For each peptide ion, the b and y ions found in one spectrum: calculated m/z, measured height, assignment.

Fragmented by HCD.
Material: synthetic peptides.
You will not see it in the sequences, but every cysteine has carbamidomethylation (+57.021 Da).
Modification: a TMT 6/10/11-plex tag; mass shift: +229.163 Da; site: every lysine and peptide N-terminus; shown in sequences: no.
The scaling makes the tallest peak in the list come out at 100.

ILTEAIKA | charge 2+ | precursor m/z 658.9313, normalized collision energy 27
<peaks>
[343.254, 71%] [b(1)]
[447.313, 28%] [y(2)]
[456.338, 47%] [b(2)]
[557.386, 20%] [b(3)]
[560.397, 20%] [y(3)]
[614.407, 100%] [b(7) 2+]
[631.434, 29%] [y(4)]
[686.429, 34%] [b(4)]
[757.466, 21%] [b(5)]
[760.477, 19%] [y(5)]
[861.524, 30%] [y(6)]
[870.550, 10%] [b(6)]
[974.608, 51%] [y(7)]
</peaks>

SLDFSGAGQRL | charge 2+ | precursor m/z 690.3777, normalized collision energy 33
<peaks>
[132.102, 1%] [y(1)]
[288.203, 4%] [y(2)]
[317.202, 27%] [b(1)]
[416.262, 2%] [y(3)]
[430.286, 14%] [b(2)]
[544.320, 6%] [y(5)]
[545.313, 100%] [b(3)]
[601.342, 7%] [y(6)]
[624.830, 42%] [b(10) 2+]
[688.374, 9%] [y(7)]
[692.382, 10%] [b(4)]
[779.414, 9%] [b(5)]
[835.442, 51%] [y(8)]
[836.435, 25%] [b(6)]
[907.472, 13%] [b(7)]
[950.469, 9%] [y(9)]
[964.494, 7%] [b(8)]
[1063.553, 7%] [y(10)]
[1092.552, 5%] [b(9)]
</peaks>

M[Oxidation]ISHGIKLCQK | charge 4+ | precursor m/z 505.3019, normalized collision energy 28
<peaks>
[357.694, 10%] [b(4) 2+]
[376.276, 9%] [y(1)]
[377.206, 3%] [b(1)]
[386.205, 12%] [b(5) 2+]
[414.586, 12%] [b(7) 3+]
[435.609, 3%] [y(7) 3+]
[442.747, 5%] [b(6) 2+]
[452.281, 9%] [b(8) 3+]
[481.295, 9%] [y(8) 3+]
[490.290, 12%] [b(2)]
[504.334, 12%] [y(2)]
[505.624, 100%] [b(9) 3+]
[548.311, 3%] [b(10) 3+]
[567.857, 26%] [y(5) 2+]
[577.322, 7%] [b(3)]
[621.376, 10%] [b(7) 2+]
[624.399, 9%] [y(6) 2+]
[652.910, 41%] [y(7) 2+]
[664.365, 9%] [y(3)]
[721.439, 5%] [y(8) 2+]
[777.449, 5%] [y(4)]
</peaks>

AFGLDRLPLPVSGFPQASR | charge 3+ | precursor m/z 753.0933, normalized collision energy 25
<peaks>
[175.119, 34%] [y(1)]
[301.207, 28%] [b(1)]
[445.258, 48%] [b(6) 2+]
[448.276, 16%] [b(2)]
[501.800, 33%] [b(7) 2+]
[523.275, 40%] [y(10) 2+]
[606.869, 80%] [b(9) 2+]
[628.343, 10%] [y(12) 2+]
[704.929, 25%] [b(11) 2+]
[733.408, 72%] [b(5)]
[762.936, 100%] [y(14) 2+]
[776.956, 13%] [b(13) 2+]
[849.421, 24%] [y(8)]
[850.490, 60%] [b(14) 2+]
[905.502, 28%] [y(17) 2+]
[963.046, 13%] [b(16) 2+]
[979.036, 59%] [y(18) 2+]
[998.565, 20%] [b(17) 2+]
[1042.081, 43%] [b(18) 2+]
[1045.542, 68%] [y(10)]
[1212.730, 22%] [b(9)]
[1255.679, 33%] [y(12)]
</peaks>

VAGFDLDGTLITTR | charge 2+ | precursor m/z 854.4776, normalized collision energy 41
<peaks>
[175.119, 45%] [y(1)]
[276.167, 11%] [y(2)]
[329.239, 58%] [b(1)]
[377.214, 10%] [y(3)]
[400.276, 34%] [b(2)]
[457.297, 20%] [b(3)]
[490.298, 8%] [y(4)]
[603.382, 6%] [y(5)]
[604.366, 14%] [b(4)]
[704.430, 3%] [y(6)]
[719.393, 60%] [b(5)]
[761.452, 100%] [y(7)]
[832.477, 16%] [b(6)]
[876.479, 5%] [y(8)]
[947.504, 23%] [b(7)]
[989.563, 28%] [y(9)]
[1004.525, 11%] [b(8)]
[1104.589, 4%] [y(10)]
[1105.573, 15%] [b(9)]
[1218.657, 4%] [b(10)]
[1251.658, 2%] [y(11)]
[1308.679, 8%] [y(12)]
[1379.717, 11%] [y(13)]
</peaks>